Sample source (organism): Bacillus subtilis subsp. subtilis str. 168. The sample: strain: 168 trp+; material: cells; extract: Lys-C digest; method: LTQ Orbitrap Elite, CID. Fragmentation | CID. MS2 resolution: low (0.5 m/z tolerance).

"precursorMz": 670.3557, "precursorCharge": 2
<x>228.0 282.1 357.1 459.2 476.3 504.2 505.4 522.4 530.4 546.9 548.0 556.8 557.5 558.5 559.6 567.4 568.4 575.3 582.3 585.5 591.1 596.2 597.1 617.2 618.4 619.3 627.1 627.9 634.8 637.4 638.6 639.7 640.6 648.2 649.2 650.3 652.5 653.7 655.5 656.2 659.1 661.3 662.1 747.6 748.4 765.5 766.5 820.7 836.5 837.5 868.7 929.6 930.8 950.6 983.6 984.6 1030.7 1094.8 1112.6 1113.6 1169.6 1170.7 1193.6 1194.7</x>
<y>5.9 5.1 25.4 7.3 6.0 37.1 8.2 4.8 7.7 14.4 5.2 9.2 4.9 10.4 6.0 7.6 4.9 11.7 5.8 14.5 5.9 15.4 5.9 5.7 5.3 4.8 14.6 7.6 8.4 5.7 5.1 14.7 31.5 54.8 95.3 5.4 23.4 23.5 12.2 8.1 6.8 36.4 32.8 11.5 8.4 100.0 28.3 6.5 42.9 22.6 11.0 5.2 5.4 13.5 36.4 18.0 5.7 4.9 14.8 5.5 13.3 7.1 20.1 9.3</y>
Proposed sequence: (+57.02)-LGEFAPTRTYK
Conf.: 0.85
Other candidates: something else (0.15)
Monoisotopic mass: 1338.6932 Da; Backbone bonds with an ion: 9 of 10; Protein's organism: Bacillus subtilis; Measured neutral mass: 1338.697 Da
Fragment matches: {"228.0": "b2", "357.1": "b3", "476.3": "a4", "504.2": "b4", "505.4": "b4 M+1", "556.8": "y9(2+)", "567.4": "y4", "575.3": "b5", "585.5": "y10(2+)", "661.3": "parent-H2O(2+)", "765.5": "y6", "766.5": "y6 M+1", "836.5": "y7", "837.5": "y7 M+1", "929.6": "b8", "983.6": "y8", "984.6": "y8 M+1", "1030.7": "b9", "1112.6": "y9", "1113.6": "y9 M+1", "1169.6": "y10", "1170.7": "y10 M+1", "1193.6": "b10", "1194.7": "b10 M+1"}